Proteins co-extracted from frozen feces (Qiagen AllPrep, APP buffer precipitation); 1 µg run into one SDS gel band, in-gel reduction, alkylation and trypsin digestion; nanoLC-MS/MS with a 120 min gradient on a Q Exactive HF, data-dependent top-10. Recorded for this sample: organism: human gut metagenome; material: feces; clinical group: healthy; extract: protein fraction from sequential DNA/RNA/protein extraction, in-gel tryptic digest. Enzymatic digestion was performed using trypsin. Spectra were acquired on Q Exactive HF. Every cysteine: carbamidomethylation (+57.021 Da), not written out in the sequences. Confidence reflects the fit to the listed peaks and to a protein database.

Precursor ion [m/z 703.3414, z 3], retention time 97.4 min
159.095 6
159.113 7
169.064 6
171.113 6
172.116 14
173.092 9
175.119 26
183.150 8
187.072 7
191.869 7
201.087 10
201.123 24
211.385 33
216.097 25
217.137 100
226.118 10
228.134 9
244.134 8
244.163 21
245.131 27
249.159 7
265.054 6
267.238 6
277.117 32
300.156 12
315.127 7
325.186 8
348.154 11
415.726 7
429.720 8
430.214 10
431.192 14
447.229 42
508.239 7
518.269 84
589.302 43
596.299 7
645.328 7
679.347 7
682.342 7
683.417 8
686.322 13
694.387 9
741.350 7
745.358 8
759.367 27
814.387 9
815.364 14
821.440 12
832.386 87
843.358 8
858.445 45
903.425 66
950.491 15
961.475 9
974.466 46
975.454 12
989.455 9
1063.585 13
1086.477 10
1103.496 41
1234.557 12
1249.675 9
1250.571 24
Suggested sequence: MIEGLTNVFEAAENAANSAR
Match probability: 99%
Modified residues: none
Formula: C88H142N26O32S
Theoretical neutral mass: 2107.0004 Da
Bonds covered: 13 of 19
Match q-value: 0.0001
Precursor neutral mass: 2107.002 Da
Order taken from the database: M1-I2, E3-G4, L5-T6, E13-N14, N17-A19
Fragment matches:
m/z 175.12: y(1)
m/z 447.23: y(4)
m/z 518.27: y(5)
m/z 589.30: y(6)
m/z 832.39: y(8)
m/z 903.43: y(9)
m/z 974.47: y(10)
m/z 1103.50: y(11)
m/z 1250.57: y(12)
m/z 245.13: b(2)
m/z 431.19: b(4)
m/z 645.33: b(6)
m/z 759.37: b(7)
m/z 858.45: b(8)
m/z 686.32: y(7)-NH3
m/z 814.39: y(8)-H2O
m/z 815.36: y(8)-NH3
m/z 1086.48: y(11)-NH3
m/z 741.35: b(7)-H2O
m/z 217.14: a(2)
m/z 171.11: internal GL
m/z 173.09: internal EA-CO
m/z 187.07: internal EG
m/z 201.09: internal EA
m/z 216.10: internal TN
m/z 277.12: internal FE
m/z 300.16: internal IEG
m/z 315.13: internal AEN
m/z 348.15: internal FEA